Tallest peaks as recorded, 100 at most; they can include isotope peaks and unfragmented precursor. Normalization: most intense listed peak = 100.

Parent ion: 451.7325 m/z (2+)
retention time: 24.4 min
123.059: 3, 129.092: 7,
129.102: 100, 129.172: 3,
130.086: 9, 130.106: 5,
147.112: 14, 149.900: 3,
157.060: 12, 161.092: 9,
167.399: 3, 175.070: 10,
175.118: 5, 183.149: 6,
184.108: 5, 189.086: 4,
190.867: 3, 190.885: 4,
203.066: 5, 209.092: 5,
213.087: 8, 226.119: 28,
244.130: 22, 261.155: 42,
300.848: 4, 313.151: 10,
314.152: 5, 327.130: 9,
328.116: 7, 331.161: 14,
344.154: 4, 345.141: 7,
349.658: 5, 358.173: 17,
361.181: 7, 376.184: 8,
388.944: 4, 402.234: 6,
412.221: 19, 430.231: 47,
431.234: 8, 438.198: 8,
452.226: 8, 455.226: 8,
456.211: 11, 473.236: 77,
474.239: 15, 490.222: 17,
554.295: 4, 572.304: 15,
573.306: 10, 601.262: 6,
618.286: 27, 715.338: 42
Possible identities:
  SDKVPDNK (prob. 99%)
Elemental formula: C37H63N11O15 | Theoretical neutral mass: 901.4505 Da | From protein: Coatomer subunit gamma-1 (COPG1, Q9Y678) | Taxon: Homo sapiens | Observed mass: 901.450 Da | Order not fixed by the main ion series: S1-D2
Assigned peaks:
ion	m/z
y(1)-H2O	129.102
y(4)	473.236
b(4)	430.231
y(2)	261.155
y(2)-NH3	244.130
b(4)-H2O	412.221
y(3)-H2O	358.173
y(4) 13C	474.239
y(5)	572.304
y(1)	147.112
b(3)	331.161
y(4)-NH3	456.211
y(5) 13C	573.306
a(2)	175.070
b(3)-H2O	313.151
y(1)-NH3	130.086
int PDN	327.130
int PD	213.087
y(3)	376.184
b(4) 13C	431.234
y(4)-H2O	455.226
a(4)	402.234
b(2)	203.066
y(1)-H2O 13C	130.106
y(5)-H2O	554.295
Likely interfering peptide: TSPQEGER (2+, m/z 452.21): y(1) 175.118, b(2) 189.086, y(3) 361.181, y(4) 490.222, y(5) 618.286, y(6) 715.338

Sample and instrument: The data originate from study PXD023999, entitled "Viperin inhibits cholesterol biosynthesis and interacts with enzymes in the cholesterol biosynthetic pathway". Sample from Homo sapiens. Experimental condition: strain: HEK293T; material: cells; genotype: 3x-FLAG empty vector; treatment: anti-FLAG pull-down; extract: anti-FLAG immunoprecipitation. The enzyme used for digestion was trypsin. Peptides were fragmented with HCD and the spectra were recorded on Orbitrap Fusion.